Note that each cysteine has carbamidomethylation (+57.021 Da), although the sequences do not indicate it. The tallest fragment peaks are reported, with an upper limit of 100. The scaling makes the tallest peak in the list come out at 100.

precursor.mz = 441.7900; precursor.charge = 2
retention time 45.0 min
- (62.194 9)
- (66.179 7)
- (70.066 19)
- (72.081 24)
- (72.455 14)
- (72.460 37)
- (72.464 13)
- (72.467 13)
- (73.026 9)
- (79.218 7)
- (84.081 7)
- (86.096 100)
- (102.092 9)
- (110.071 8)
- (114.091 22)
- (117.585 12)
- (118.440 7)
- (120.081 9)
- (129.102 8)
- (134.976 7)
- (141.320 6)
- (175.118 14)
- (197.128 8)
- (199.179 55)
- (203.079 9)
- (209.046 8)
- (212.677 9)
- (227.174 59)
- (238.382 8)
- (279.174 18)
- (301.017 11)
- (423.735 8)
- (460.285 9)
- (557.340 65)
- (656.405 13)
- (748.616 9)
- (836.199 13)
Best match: ILVPSVVR
How sure: 0.99
Modified residues: none
Chemical formula: C41H75N11O10
Calculated monoisotopic mass: 881.5698 Da
Bonds covered: 4 of 7
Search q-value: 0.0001
Order not shown by the fragments: S5-V7
Peak labels:
* 175.118 = y1
* 460.285 = y4
* 557.340 = y5
* 279.174 = y5++
* 656.405 = y6
* 227.174 = b2
* 199.179 = a2
* 197.128 = int(VP)
* 70.066 = P immonium
* 72.081 = V immonium
* 86.096 = L/I immonium

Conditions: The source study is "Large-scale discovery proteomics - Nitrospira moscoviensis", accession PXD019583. The sample was prepared from Nitrospira moscoviensis. Enzymatic digestion was performed using trypsin. Analysis was carried out on Q Exactive.